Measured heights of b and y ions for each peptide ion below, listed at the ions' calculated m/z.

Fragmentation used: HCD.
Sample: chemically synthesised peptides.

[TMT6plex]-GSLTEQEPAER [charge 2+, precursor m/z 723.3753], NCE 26
974.499/999 b7
472.251/879 y4
175.119/390 y1
1271.632/340 b10
717.398/290 b5
729.353/250 y6
845.457/140 b6
959.443/110 y8
287.192/80 b1
487.308/80 b3
374.224/70 b2
588.355/70 b4
1142.589/70 b9
1072.527/60 y9
601.294/50 y5
858.395/50 y7
1159.559/40 y10

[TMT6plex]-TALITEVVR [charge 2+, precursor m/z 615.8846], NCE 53
515.339/999 b3
402.255/849 b2
175.119/819 y1
331.218/440 b1
628.423/310 b4
373.256/180 y3
729.471/130 b5
274.187/100 y2
502.298/50 y4
603.346/50 y5
858.513/40 b6
716.430/30 y6
829.514/20 y7
900.551/20 y8

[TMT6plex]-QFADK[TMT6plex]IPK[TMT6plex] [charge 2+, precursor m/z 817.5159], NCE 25
473.328/999 y2
472.339/799 y4(2+)
1161.703/799 b6
691.361/649 b4
943.670/619 y4
1048.619/190 b5
358.229/180 b1
581.355/170 b6(2+)
1276.803/160 y7
638.905/130 y7(2+)
586.413/100 y3
505.297/90 b2
576.334/80 b3
1058.697/80 y5
1129.734/80 y6
629.882/60 b7(2+)
376.276/50 y1
524.813/30 b5(2+)
529.852/30 y5(2+)
565.371/30 y6(2+)

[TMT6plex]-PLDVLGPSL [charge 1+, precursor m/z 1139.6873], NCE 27
767.486/999 b5
824.508/729 b6
555.334/669 b3
654.402/669 b4
440.307/140 b2
1008.593/130 b8
316.187/20 y3
921.561/20 b7
486.292/10 y5

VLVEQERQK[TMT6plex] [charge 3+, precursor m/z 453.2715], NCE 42
573.327/999 y7(2+)
376.276/470 y1
523.793/420 y6(2+)
629.869/340 y8(2+)
459.272/270 y5(2+)
213.160/260 b2
504.334/260 y2
330.721/140 y3(2+)

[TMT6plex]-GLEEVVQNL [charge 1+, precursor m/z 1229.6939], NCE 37
658.361/999 b4
757.429/430 b5
529.318/350 b3
400.276/150 b2
856.498/150 b6
287.192/140 b1
984.556/50 b7
1098.599/10 b8

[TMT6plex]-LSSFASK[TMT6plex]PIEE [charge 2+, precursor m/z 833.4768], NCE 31
590.361/999 b7(2+)
759.950/889 b10(2+)
695.429/509 b9(2+)
343.254/410 b1
430.286/190 b2
487.240/170 y4
664.387/160 b4
517.318/150 b3
735.424/150 b5
931.530/140 y6
1002.567/130 y7
1323.699/120 y10
822.456/110 b6
844.498/100 y5
1179.714/90 b7
1149.635/70 y8
638.887/60 b8(2+)
1236.667/60 y9
277.103/40 y2
390.187/10 y3

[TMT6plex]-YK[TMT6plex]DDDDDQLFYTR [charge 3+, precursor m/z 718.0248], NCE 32
663.317/999 b7(2+)
727.346/845 b8(2+)
490.776/743 b4(2+)
783.888/717 b9(2+)
433.263/653 b3(2+)
827.441/640 y6
548.290/602 b5(2+)
605.803/602 b6(2+)
857.422/397 b10(2+)
175.119/371 y1
942.468/371 y7
1057.495/307 y8
989.478/295 b12(2+)
1172.522/282 y9
1287.549/218 y10
586.298/154 y4
880.420/128 y12(2+)
439.230/102 y3
699.382/102 y5
393.234/77 b1
938.954/77 b11(2+)
375.749/64 b2(2+)
1402.576/64 y11
276.167/51 y2

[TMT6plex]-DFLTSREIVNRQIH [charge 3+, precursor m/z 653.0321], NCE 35
156.077/999 y1
345.197/250 b1
605.350/143 b3
806.950/143 y13(2+)
475.269/107 b6(2+)
492.266/107 b2
596.332/107 b8(2+)
645.866/107 b9(2+)
702.888/107 b10(2+)
879.516/107 y7
269.161/71 y2
539.790/71 b7(2+)
667.363/71 y5
706.397/71 b4
766.432/71 y6
780.938/71 b11(2+)
1008.559/71 y8

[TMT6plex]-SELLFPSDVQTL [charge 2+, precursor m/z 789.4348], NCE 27
819.481/999 b5
672.413/320 b4
1217.661/250 b9
1118.593/220 b8
759.388/200 y7
233.150/160 y2
1345.720/100 b10
361.208/90 y3
559.329/60 b3
906.457/50 y8
1003.566/40 b7
132.102/30 y1
446.245/20 b2

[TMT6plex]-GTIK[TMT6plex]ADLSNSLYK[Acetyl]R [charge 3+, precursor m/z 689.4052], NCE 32
522.826/999 b6(2+)
1022.563/240 y8
175.119/160 y1
723.422/160 b10(2+)
779.964/120 b11(2+)
679.906/100 b9(2+)
861.496/90 b12(2+)
579.368/80 b7(2+)
946.548/80 b13(2+)
429.794/70 b4(2+)
622.884/60 b8(2+)
465.313/50 b5(2+)
909.479/50 y7
708.404/40 y5
783.446/40 y11(2+)
388.239/30 b2
501.323/30 b3
822.447/30 y6
890.512/30 y13(2+)
287.192/20 b1
345.224/20 y2
508.288/20 y3
621.372/20 y4
839.988/20 y12(2+)
1137.590/20 y9
1208.627/20 y10

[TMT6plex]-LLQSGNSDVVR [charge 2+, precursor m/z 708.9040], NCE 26
1044.552/999 b8
373.256/989 y3
1074.554/699 y10
343.254/609 b1
175.119/480 y1
961.470/420 y9
456.338/390 b2
1242.689/380 b10
584.397/330 b3
833.411/330 y8
1143.621/300 b9
746.379/160 y7
671.429/120 b4
274.187/70 y2
728.450/50 b5
929.525/50 b7